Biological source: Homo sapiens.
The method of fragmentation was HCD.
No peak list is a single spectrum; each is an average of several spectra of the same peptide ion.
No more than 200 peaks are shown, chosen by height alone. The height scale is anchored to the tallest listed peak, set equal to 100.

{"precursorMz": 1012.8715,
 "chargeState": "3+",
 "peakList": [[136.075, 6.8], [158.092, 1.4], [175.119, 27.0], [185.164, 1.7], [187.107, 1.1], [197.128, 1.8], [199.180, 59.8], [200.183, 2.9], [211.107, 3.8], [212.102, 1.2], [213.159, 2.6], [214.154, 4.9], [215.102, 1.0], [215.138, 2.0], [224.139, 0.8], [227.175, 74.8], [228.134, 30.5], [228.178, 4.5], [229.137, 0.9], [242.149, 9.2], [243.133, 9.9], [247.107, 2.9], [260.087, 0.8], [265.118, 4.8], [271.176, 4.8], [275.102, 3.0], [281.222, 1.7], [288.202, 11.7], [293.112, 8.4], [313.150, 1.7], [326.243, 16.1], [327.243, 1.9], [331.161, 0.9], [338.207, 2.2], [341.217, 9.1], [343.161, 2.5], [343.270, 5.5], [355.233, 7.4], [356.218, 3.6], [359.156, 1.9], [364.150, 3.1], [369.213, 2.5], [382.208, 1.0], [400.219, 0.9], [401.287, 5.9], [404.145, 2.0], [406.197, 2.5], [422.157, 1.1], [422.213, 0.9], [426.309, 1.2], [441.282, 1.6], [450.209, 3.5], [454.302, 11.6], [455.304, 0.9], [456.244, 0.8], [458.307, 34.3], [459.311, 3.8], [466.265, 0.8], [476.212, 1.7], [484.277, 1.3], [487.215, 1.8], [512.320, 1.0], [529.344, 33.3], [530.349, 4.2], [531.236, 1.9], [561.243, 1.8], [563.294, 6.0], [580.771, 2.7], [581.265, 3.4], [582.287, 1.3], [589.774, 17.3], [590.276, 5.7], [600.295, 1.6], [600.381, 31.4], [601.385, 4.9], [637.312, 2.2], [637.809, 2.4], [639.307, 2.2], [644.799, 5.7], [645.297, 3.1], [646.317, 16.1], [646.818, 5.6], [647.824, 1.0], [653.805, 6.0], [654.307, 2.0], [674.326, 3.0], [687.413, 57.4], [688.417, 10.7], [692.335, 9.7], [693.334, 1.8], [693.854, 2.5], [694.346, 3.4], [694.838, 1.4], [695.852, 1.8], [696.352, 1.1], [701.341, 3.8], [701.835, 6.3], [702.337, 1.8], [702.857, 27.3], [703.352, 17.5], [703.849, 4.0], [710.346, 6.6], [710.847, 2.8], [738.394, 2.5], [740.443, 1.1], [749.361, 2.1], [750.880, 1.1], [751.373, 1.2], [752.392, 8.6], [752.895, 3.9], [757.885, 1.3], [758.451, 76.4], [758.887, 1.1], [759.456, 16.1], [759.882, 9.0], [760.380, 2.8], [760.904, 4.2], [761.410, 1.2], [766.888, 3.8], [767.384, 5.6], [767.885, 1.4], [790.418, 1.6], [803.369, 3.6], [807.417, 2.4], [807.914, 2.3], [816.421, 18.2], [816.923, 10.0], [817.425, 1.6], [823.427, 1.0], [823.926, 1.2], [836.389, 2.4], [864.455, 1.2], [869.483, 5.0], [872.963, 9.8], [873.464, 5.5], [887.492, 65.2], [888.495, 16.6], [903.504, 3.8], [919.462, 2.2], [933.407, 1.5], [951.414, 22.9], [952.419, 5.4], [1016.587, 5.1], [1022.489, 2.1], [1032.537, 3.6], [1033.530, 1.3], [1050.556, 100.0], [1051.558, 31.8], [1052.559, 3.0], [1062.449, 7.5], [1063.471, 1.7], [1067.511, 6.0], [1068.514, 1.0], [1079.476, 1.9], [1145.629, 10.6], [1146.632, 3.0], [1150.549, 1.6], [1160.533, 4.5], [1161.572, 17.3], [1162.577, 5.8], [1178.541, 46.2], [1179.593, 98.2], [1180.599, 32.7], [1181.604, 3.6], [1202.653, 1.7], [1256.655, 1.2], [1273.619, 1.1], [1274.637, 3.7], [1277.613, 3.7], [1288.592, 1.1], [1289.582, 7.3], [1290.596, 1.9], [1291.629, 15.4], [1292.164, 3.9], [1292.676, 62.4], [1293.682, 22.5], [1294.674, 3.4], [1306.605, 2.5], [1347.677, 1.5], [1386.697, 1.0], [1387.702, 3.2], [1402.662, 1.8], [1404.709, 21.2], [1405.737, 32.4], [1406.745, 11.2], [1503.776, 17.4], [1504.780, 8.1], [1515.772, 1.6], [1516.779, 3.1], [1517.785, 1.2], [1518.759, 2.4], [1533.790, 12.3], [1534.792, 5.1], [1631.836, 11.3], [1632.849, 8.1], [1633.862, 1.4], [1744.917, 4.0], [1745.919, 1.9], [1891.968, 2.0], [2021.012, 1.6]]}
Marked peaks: 1050.556 y10; 1179.593 y11; 758.451 y8; 227.175 b2; 887.492 y9; 1292.676 y12; 199.180 a2; 687.413 y7; 458.307 y4; 529.344 y5; 1180.599 y11 13C; 1051.558 y10 13C; 600.381 y6; 228.134 internal-VQ; 702.857 b13^2; 175.119 y1; 1293.682 y12 13C; 1404.709 b13; 816.421 b15^2; 703.352 b13^2 13C; 1503.776 b14; 888.495 y9 13C; 759.456 y8 13C; 326.243 b3; 288.202 y2; 454.302 b4; 1631.836 b15; 688.417 y7 13C; 1145.629 b10; 816.923 b15^2 13C; 243.133 internal-LE; 872.963 b16^2; 692.335 internal-PNTHLE; 242.149 internal-QL; 341.217 internal-IVQ; 752.392 b14^2; 293.112 internal-EY; 1504.780 b14 13C; 1632.849 b15 13C; 355.233 internal-QLL; 136.075 immonium Y; 563.294 internal-PNTHL; 401.287 y3; 873.464 b16^2 13C; 1016.587 b9; 869.483 y9-H2O; 214.154 internal-QL-CO; 601.385 y6 13C; 265.118 internal-EY-CO; 271.176 y2-NH3; 228.178 b2 13C; 530.349 y5 13C; 1744.917 b16; 703.849 b13^2 13C2; 752.895 b14^2 13C; 1292.164 y24^2; 903.504 b8; 459.311 y4 13C; 1032.537 y10-H2O; 356.218 internal-LLE; 1181.604 y11 13C2; 450.209 internal-PNTH; 1294.674 y12 13C2; 694.346 b13-NH3^2; 364.150 internal-YEA; 1146.632 b10 13C; 275.102 internal-EY-H2O; 1052.559 y10 13C2; 200.183 a2 13C; 213.159 internal-IV; 406.197 internal-LEY; 343.161 internal-DVQ; 693.854 b13-H2O^2; 807.417 b15-H2O^2; 807.914 b15-H2O^2 13C; 338.207 internal-LLE-H2O; 404.145 internal-EYE-H2O; 215.138 internal-LE-CO; 1891.968 y18; 359.156 internal-GSDV; 327.243 b3 13C; 1745.919 b16 13C; 693.334 internal-PNTHLE 13C; 1202.653 b11; 313.150 internal-PNT; 185.164 internal-IV-CO; 441.282 y4-NH3; 2021.012 y19; 817.425 b15^2 13C2; 1347.677 y25-NH3^2; 1633.862 b15 13C2; 694.838 b13-NH3^2 13C; 158.092 y1-NH3; 484.277 internal-QLLE; 1033.530 y10-H2O 13C; 426.309 a4; 864.455 b16-NH3^2; 212.102 internal-PN; 187.107 internal-DV-CO; 422.157 internal-EYE; 740.443 y8-H2O; 215.102 internal-DV; 512.320 y5-NH3; 1386.697 b13-H2O; 229.137 internal-VQ 13C; 455.304 b4 13C; 456.244 internal-DVQL; 260.087 internal-GSD
Best match: LIVQPNTHLEGSDVQLLEYEASAAGLIR
Est. probability: 99%
PTMs: none
Formula: C134H218N36O44
Calculated mass: 3035.5928 Da
Bond coverage: 22 of 27
Order not fixed by the main ion series: P5-H8, S12-D13